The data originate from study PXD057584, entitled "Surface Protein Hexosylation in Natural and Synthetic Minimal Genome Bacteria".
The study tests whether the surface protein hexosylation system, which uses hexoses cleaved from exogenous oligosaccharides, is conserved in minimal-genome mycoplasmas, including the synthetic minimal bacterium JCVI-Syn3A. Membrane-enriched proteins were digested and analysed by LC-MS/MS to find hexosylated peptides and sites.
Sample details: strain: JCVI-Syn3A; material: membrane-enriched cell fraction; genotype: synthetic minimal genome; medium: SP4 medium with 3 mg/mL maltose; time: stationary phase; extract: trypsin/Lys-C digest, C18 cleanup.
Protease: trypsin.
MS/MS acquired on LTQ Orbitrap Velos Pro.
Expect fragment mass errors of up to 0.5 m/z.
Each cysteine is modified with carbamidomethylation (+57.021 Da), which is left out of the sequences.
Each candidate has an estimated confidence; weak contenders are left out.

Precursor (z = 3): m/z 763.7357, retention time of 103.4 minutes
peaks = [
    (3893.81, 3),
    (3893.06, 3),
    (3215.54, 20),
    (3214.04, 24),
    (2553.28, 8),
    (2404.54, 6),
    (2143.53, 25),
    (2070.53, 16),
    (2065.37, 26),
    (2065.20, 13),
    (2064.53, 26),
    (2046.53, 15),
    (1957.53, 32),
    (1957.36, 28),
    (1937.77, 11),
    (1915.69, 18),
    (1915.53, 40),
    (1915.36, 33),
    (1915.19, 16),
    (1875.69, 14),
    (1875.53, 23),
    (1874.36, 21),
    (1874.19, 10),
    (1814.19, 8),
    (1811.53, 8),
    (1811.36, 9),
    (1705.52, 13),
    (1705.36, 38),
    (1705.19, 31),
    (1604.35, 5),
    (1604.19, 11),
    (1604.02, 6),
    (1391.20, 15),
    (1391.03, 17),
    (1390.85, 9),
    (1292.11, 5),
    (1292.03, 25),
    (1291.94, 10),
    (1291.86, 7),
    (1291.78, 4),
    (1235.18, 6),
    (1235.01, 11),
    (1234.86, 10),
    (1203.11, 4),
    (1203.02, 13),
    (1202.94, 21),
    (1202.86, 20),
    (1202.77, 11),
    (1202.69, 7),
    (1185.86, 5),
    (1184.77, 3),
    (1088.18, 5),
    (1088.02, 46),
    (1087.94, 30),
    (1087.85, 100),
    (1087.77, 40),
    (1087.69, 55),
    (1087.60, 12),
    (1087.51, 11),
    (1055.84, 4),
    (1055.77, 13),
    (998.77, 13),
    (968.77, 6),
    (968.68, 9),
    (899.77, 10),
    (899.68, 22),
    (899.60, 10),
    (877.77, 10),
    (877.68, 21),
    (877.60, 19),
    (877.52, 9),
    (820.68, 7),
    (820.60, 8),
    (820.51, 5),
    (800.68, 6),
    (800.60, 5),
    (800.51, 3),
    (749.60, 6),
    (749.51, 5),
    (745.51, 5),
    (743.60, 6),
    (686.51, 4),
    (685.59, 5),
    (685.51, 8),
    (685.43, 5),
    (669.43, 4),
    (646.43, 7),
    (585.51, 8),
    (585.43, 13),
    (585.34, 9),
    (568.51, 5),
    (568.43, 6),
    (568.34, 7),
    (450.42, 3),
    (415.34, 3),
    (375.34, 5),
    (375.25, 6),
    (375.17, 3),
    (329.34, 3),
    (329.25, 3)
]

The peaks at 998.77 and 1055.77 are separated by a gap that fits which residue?
Measured gap 57.00 versus residue mass 57.02: a match to glycine (G).

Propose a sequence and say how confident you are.
NSNVGITNVVGFPLGACLTEVK (prob. 99%)

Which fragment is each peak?
415.34 -> b4, 450.42 -> b9^2, 568.43 -> b6-NH3, 585.43 -> b6, 646.43 -> y12^2, 745.51 -> y14^2, 749.60 -> y6, 800.68 -> b8, 820.60 -> y7, 877.68 -> y8, 899.68 -> b9, 998.77 -> b10, 1055.77 -> b11, 1087.85 -> y10, 1184.77 -> b12-H2O, 1185.86 -> b12-NH3, 1202.94 -> b12, 1235.01 -> y11, 1292.03 -> y12, 1391.03 -> y13, 1604.19 -> y15, 1705.36 -> y16, 1814.19 -> b18, 1915.36 -> b19, 1957.36 -> y19-NH3, 2143.53 -> b21

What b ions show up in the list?
b4, b6, b8, b9, b10, b11, b12, b18, b19 and b21.

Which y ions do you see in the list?
y6, y7, y8, y10, y11, y12, y13, y14, y15 and y16.

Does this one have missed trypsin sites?
None present.